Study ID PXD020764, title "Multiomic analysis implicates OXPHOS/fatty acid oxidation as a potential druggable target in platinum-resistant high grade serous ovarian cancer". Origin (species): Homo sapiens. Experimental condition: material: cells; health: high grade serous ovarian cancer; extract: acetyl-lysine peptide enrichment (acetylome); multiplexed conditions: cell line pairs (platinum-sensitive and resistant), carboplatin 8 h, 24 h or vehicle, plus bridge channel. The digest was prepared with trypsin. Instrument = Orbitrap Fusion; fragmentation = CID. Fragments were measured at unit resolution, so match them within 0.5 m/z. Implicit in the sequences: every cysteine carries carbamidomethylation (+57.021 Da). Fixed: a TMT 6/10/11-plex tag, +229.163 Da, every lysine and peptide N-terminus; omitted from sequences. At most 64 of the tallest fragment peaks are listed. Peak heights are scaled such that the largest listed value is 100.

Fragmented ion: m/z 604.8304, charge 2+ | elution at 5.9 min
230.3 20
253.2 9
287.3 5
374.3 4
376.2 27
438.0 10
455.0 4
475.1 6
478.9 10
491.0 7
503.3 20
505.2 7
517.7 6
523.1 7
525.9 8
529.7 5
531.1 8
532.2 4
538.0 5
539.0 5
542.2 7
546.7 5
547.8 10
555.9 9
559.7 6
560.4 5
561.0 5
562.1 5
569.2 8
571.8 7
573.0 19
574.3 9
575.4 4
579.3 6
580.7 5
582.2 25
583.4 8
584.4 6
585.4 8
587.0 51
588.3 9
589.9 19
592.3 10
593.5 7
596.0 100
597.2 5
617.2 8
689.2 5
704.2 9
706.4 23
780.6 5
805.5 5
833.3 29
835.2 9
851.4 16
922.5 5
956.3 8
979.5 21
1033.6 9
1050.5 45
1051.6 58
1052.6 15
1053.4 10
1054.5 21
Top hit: GSESGGEK [0.98]
Molecular formula: C44[13C]8H87N11[15N]2O19
Calculated monoisotopic mass: 1207.6450 Da
Matched intensity: 30%
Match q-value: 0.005
Organism: Homo sapiens
Precursor neutral mass: 1207.646 Da
Order not shown by the fragments: S4-G6
Fragment ions: y1 at 376.2 | y2 at 505.2 | y5 at 706.4 | y6 at 835.2 | y7 at 922.5 | b1 at 287.3 | b2 at 374.3 | b3 at 503.3 | b6 at 704.2 | b7 at 833.3 | y5-NH3 at 689.2 | a3 at 475.1 | p-H2O++ at 596.0